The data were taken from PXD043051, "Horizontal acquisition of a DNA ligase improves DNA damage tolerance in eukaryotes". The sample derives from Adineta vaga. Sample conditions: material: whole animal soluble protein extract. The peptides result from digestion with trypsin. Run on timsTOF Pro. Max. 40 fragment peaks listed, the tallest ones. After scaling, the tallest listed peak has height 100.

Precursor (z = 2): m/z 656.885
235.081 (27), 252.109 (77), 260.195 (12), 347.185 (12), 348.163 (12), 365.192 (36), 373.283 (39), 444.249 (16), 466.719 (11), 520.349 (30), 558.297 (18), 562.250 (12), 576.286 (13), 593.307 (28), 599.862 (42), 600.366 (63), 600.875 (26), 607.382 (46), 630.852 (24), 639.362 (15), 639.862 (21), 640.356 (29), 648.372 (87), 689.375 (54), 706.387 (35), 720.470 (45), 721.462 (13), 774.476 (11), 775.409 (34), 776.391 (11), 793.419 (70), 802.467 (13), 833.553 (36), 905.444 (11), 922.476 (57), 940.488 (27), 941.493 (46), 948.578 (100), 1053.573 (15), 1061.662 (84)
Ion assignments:
235.081 b2-NH3
252.109 b2
260.195 y2
347.185 b3-H2O
348.163 b3-NH3
365.192 b3
373.283 y3
520.349 y4
576.286 b5-NH3
593.307 b5
599.862 y10^2
600.366 y10^2 isotope
607.382 y5
648.372 prec-NH3^2
706.387 b6
720.470 y6
775.409 b7-H2O
776.391 b7-NH3
793.419 b7
833.553 y7
922.476 b8-H2O
940.488 b8
948.578 y8
1053.573 b9
1061.662 y9
Call: NHLDLLSFLLK
Conf.: high, 99%
Modifications: none
Chemical formula: C62H101N15O16
Bond coverage: 9 of 10
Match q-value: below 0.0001
Measured neutral mass: 1311.755 Da